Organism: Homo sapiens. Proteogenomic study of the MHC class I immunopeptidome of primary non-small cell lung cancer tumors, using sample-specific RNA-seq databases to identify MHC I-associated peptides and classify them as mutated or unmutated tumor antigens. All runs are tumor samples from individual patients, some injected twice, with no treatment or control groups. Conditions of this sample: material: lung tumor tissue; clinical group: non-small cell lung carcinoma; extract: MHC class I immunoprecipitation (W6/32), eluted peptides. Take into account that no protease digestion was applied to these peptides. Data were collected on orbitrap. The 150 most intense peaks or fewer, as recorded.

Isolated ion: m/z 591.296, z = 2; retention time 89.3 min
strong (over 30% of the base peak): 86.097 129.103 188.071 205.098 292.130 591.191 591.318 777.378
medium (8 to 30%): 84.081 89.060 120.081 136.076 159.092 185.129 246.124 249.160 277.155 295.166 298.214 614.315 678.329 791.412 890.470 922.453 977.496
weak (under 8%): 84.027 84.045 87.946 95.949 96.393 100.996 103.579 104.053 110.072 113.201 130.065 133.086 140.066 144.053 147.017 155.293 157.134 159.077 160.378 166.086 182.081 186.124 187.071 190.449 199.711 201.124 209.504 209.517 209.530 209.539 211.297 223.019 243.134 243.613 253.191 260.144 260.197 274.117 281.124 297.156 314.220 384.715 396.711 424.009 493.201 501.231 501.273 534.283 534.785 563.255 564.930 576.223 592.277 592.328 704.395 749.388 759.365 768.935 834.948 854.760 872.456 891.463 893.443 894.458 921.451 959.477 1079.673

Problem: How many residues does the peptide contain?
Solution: 10 amino acid residues.

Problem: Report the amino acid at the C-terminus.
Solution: Tryptophan, written W.

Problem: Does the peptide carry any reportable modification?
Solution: None to report.

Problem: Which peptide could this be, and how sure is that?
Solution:
* GEGKELYLSW - secure, 99%

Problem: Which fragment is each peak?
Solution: 205.098 [y1] | 292.130 [y2] | 187.071 [b2] | 501.231 [b5] | 614.315 [b6] | 777.378 [b7] | 890.470 [b8] | 977.496 [b9] | 274.117 [y2-H2O] | 759.365 [b7-H2O] | 872.456 [b8-H2O] | 959.477 [b9-H2O] | 159.077 [a2] | 749.388 [a7] | 186.124 [internal GK] | 201.124 [internal LS] | 243.134 [internal EL] | 249.160 [internal LY-CO] | 277.155 [internal LY] | 84.045 [imm E-H2O] | 84.081 [imm K-NH3] | 86.097 [imm L/I] | 136.076 [imm Y] | 159.092 [imm W]

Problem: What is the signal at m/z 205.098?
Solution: The peak at m/z 205.098 is assigned to y1, which represents the last residue (W), charge 1+.

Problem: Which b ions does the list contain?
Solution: b2, b5, b6, b7, b8 and b9.